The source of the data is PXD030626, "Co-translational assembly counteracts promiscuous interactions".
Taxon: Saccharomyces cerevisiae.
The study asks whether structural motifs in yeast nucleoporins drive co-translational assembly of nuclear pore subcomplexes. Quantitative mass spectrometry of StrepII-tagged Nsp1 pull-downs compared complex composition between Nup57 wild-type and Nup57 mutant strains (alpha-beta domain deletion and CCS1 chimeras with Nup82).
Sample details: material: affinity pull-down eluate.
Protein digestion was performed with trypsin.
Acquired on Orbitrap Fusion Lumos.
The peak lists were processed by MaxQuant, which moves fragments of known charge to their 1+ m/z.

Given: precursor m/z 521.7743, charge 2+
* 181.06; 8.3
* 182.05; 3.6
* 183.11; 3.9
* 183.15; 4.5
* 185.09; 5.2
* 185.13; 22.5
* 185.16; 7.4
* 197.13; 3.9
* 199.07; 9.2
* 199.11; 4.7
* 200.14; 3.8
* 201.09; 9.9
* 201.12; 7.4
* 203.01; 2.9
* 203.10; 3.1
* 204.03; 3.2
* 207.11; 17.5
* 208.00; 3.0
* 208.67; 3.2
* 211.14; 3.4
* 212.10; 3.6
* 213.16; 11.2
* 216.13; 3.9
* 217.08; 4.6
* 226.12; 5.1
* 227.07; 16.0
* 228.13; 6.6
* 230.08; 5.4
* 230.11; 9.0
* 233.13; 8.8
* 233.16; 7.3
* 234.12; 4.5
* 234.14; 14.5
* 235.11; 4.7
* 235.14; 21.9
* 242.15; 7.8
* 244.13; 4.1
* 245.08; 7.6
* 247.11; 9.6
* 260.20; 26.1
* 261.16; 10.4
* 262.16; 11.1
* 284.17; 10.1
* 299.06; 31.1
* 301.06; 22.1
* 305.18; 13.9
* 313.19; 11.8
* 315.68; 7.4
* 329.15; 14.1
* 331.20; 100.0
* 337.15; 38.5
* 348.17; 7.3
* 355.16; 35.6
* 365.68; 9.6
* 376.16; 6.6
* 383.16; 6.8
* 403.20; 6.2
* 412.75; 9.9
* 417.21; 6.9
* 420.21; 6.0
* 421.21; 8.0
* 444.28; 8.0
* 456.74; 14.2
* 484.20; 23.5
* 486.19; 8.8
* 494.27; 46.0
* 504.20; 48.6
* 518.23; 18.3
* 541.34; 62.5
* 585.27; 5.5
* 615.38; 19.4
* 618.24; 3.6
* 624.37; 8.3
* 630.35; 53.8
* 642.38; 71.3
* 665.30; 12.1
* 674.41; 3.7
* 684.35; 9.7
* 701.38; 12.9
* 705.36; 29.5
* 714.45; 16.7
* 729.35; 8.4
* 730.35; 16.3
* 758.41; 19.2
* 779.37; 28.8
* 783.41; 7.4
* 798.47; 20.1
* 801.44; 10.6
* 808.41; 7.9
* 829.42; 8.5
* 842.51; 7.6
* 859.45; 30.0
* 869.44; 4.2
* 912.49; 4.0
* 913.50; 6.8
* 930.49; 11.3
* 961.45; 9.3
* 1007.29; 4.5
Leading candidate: EDGVTPLPSK
Confidence: 99%
PTMs: none
Chemical formula: C45H75N11O17
Theoretical neutral mass: 1041.5342 Da
Error: -0.2 ppm
Cleavages seen: 7 of 9
Precursor neutral mass: 1041.534 Da
Order not fixed by the main ion series: G3-V4, S9-K10
Ion assignments: y2-H2O (216.13), a2 (217.08), b2-H2O (227.07), y2 (234.14), b2 (245.08), y5-H2O 2+ (262.16), y3-H2O (313.19), y3 (331.20), b4-H2O (383.16), y4 (444.28), b5-H2O (484.20), y5 (541.34), y6-H2O (624.37), y6 (642.38), y8 (798.47), y9 (913.50)